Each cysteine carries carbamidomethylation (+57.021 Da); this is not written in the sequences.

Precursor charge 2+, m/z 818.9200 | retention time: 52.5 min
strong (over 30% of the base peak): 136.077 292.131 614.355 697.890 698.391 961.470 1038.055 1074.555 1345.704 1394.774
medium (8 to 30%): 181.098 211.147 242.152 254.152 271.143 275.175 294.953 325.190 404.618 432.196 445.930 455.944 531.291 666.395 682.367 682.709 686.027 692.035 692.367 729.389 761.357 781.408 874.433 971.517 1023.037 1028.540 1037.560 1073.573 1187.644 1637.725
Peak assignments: 531.291 = y4; 761.357 = y6; 874.433 = y7; 961.470 = y8; 1074.555 = y9; 1187.644 = y10; 1345.704 = y12; 292.131 = b2; 432.196 = b4-H2O; 242.152 = LQ internal; 136.077 = Y immonium
Candidates:
1) YQGTILSIDDN(deam)LQR [55%]
2) YQGTILSIDDNLQ(deam)R [40%]
The site of the modification is ambiguous.
Source protein: Desmoglein-1 (DSG1, Q02413)
Residues: 460-473
Organism: Homo sapiens

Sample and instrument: Organism: Homo sapiens. The protease here was trypsin. How were the ions fragmented? By HCD.